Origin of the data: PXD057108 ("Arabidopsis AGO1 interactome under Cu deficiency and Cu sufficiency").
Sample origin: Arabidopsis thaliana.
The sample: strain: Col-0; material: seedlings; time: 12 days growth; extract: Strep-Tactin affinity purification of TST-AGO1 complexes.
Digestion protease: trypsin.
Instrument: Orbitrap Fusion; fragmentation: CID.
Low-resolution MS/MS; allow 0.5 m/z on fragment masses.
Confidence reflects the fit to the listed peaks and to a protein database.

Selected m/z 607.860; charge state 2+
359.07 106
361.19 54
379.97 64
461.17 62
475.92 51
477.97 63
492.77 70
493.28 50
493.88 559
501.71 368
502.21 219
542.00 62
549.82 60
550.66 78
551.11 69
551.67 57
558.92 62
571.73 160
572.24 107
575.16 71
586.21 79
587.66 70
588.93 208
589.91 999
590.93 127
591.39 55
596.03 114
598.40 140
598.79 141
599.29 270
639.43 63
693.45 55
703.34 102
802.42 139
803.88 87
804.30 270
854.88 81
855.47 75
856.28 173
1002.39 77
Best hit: LVAEVKNTNVK
Probability correct: 99%
Molecular formula: C53H95N15O17
Calculated monoisotopic mass: 1213.7030 Da
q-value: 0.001
Observed mass: 1213.705 Da
Identified fragments: y9++ = 501.71, p-H2O++ = 598.79, y7 = 802.42, y6 = 703.34, y9 = 1002.39, b8 = 855.47, y5 = 575.16, y4 = 461.17